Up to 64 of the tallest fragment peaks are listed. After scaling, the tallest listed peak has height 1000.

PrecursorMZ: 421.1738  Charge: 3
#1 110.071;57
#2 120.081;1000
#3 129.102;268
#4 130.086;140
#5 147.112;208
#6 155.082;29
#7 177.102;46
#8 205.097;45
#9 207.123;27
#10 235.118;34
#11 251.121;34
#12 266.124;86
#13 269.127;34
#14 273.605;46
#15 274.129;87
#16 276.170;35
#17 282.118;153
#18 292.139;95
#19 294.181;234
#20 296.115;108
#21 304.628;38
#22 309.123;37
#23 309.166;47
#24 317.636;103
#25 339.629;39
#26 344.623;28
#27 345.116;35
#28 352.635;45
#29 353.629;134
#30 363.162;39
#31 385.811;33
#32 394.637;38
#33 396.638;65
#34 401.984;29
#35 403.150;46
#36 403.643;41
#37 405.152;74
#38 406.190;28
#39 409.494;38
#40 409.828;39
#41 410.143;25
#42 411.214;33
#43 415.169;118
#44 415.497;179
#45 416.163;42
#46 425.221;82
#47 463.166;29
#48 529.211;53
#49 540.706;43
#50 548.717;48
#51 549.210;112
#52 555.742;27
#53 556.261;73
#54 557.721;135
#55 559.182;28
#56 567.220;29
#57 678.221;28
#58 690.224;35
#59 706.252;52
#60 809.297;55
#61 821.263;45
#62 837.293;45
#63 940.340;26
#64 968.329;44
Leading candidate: unidentified

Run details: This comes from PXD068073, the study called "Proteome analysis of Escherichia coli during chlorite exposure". The biological source of the sample is Escherichia coli. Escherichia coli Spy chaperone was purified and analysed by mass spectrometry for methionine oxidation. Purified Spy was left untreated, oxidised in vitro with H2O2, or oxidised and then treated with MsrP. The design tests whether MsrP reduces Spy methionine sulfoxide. Purified Spy bands digested with trypsin (SP3), SPE cleanup, 20 ng peptides; Vanquish Neo nanoLC, AuroraXT C18 column, 35 min gradient, Orbitrap Astral DDA. Protease for the digest: trypsin. Analysis was carried out on Orbitrap Astral.